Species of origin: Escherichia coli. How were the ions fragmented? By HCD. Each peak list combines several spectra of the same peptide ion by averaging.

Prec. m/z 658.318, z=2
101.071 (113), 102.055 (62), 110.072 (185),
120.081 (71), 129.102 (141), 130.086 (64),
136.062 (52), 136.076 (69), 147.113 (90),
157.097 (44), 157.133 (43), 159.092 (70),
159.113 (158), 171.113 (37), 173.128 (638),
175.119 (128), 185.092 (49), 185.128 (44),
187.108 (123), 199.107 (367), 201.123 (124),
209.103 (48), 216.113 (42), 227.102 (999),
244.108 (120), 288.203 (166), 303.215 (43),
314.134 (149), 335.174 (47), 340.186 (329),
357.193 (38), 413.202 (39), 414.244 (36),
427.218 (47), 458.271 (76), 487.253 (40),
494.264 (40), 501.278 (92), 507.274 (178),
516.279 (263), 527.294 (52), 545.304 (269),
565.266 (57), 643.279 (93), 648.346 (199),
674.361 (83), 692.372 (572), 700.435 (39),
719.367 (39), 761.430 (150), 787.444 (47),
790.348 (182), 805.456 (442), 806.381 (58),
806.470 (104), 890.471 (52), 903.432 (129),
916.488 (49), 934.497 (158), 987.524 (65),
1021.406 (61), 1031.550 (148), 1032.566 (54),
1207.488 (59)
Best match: VSPEIFSTS[+79.9663]LR
Chance of being right: 60%
Close rivals: VSPEIFST[+79.9663]SLR (30%); VSPEIFS[+79.9663]TSLR (10%)
Protein: Isoaspartyl peptidase (iaaA, P37595)
Annotated peaks, taking the likeliest candidate: 175.119 y_1 | 288.203 y_2 | 643.279 y_5 | 790.348 y_6 | 903.432 y_7 | 565.266 y_9 2+ | 187.108 b_2 | 413.202 b_4 | 458.271 y_4-H3PO4 | 545.304 y_5-H3PO4 | 692.372 y_6-H3PO4 | 805.456 y_7-H3PO4 | 934.497 y_8-H3PO4 | 1031.550 y_9-H3PO4 | 516.279 y_9-H3PO4 2+ | 159.113 a_2 | 314.134 internal SPE | 340.186 internal PEI | 427.218 internal SPEI | 487.253 internal PEIF | 102.055 immonium E | 120.081 immonium F | 806.470 y_7-H3PO4 isotope | 1032.566 y_9-H3PO4 isotope